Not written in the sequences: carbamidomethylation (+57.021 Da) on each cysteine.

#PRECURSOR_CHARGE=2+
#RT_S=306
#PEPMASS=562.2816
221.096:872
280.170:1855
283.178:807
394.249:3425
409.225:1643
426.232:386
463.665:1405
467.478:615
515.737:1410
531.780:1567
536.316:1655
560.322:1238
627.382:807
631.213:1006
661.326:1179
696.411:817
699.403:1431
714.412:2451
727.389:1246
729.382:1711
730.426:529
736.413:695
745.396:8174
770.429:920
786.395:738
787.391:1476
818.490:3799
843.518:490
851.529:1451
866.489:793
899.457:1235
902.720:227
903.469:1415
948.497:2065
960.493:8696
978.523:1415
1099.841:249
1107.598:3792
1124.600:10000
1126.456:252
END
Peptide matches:
1. YGSANALHYK (prob. 90%)
Modified residues: none; Chemical formula: C51H74N14O15; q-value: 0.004; Stretches of unproven order: S3-A4, N5-A6, L7-K10
Explained peaks: 221.096 b2 | 560.322 y4 | 745.396 y6 | 903.469 y8 | 960.493 y9

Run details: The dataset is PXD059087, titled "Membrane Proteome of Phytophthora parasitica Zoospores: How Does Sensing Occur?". Sample from Phytophthora nicotianae. Experimental condition: material: zoospore flagella membrane fraction; time: zoospore stage; medium: V8 liquid medium, then 2% water agar for 7 days, zoospores released in water; extract: membrane-enriched (Mem-PER), SDS-PAGE gel band in-gel tryptic digest. enzyme=trypsin. MS instrument: timsTOF Pro.